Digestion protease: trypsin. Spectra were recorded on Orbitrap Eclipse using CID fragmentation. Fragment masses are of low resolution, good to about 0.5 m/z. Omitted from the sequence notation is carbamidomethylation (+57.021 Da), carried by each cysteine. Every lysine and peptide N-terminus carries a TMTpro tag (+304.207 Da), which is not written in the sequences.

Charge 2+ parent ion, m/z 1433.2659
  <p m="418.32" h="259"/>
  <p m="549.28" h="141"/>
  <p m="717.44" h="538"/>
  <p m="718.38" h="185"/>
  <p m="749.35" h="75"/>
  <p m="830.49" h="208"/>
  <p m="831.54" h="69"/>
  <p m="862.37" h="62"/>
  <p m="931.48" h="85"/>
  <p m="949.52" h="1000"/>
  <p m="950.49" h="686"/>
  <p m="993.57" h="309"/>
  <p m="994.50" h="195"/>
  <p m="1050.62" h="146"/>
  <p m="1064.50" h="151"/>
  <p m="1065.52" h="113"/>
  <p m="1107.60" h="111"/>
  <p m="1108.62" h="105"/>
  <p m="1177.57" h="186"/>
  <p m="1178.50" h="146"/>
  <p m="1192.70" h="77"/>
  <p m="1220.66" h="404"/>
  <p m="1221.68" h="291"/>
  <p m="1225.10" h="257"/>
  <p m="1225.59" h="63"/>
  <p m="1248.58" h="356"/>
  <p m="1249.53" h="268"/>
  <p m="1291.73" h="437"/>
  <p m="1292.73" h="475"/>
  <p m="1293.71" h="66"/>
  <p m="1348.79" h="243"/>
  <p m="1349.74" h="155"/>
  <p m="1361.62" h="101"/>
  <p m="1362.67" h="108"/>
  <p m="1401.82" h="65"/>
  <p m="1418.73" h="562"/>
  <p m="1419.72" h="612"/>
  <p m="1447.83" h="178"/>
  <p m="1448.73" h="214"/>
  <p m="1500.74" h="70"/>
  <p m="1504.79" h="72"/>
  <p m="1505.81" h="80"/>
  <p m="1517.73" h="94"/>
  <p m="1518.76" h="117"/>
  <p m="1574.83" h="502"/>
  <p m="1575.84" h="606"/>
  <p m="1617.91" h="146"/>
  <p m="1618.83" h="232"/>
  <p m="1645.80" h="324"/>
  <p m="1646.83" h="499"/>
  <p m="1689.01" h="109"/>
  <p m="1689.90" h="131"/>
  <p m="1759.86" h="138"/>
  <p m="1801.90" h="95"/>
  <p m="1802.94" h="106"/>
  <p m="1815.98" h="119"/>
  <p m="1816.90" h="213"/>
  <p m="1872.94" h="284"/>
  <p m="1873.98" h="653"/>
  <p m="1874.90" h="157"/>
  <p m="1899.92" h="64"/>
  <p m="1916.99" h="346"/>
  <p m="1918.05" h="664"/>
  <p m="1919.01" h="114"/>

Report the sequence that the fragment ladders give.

The precursor, m/z 1433.2659 with charge state 2+, has neutral mass 2864.517 Da.

y series, read from the C-terminus, beginning at water plus a proton (19.018):
y? 549.28: +530.26 = a gap that this step does not resolve
y? 749.35: +200.07 = a gap that fits A + E, or L/I + S, or T + V (order open)
y? 862.37: +113.02 = L/I
y? 949.52: +87.15 = S
y? 1064.50: +114.98 = D
y? 1177.57: +113.07 = L/I
y? 1248.58: +71.01 = A
y? 1361.62: +113.04 = L/I
y? 1418.73: +57.11 = G
y? 1517.73: +99.00 = V
y? 1574.83: +57.10 = G
y? 1645.80: +70.97 = A
y? 1815.98: +170.18 = a gap that fits A + V, or G + L/I (order open)
y? 1872.94: +56.96 = G
Delta (MH+ - last y): 992.58 = a gap that this step does not resolve

b series from the N-terminal end, starting value H+ (1.007):
b1 418.32: +417.31 = L/I with the terminal +304.21
b? 717.44: +299.12 = a gap that fits L/I + W (order open)
b? 830.49: +113.05 = L/I
b? 993.57: +163.08 = Y
b? 1050.62: +57.05 = G
b? 1107.60: +56.98 = G
b? 1220.66: +113.06 = L/I
b? 1291.73: +71.07 = A
b? 1348.79: +57.06 = G
b? 1447.83: +99.04 = V
b? 1504.79: +56.96 = G
b? 1617.91: +113.12 = L/I
b? 1689.01: +71.10 = A
b? 1916.99: +227.98 = a gap that fits D + L/I, or E + V, or M + P, or N + N (order open)

What the steps support is L[gap 299.12]LYGGLAGVGLALDSL[gap 200.07][gap 530.26]; they leave the rest open. L = Leu or Ile.

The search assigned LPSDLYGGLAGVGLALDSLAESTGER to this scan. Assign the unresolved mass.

Gap 299.12 -> PSD (299.112)
Gap 200.07 -> AE (200.080)
Gap 530.26 -> STGER (530.245)
Whole peptide: calculated 2864.509 Da, measured 2864.517.

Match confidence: confident, 99%
Marked peaks:
418.32 → b1
549.28 → y5
717.44 → b4
718.38 → b4 isotope
749.35 → y7
830.49 → b5
831.54 → b5 isotope
862.37 → y8
931.48 → y9-H2O
949.52 → y9
950.49 → y9 isotope
993.57 → b6
994.50 → b6 isotope
1050.62 → b7
1064.50 → y10
1065.52 → y10 isotope
1107.60 → b8
1177.57 → y11
1178.50 → y11 isotope
1192.70 → a9
1220.66 → b9
1221.68 → b9 isotope
1225.10 → y25²⁺
1248.58 → y12
1249.53 → y12 isotope
1291.73 → b10
1348.79 → b11
1349.74 → b11 isotope
1361.62 → y13
1362.67 → y13 isotope
1401.82 → y14-NH3
1418.73 → y14
1447.83 → b12
1500.74 → y15-NH3
1504.79 → b13
1505.81 → b13 isotope
1517.73 → y15
1574.83 → y16
1575.84 → y16 isotope
1617.91 → b14
1645.80 → y17
1689.01 → b15
1689.90 → b15 isotope
1815.98 → y19
1872.94 → y20
1916.99 → b17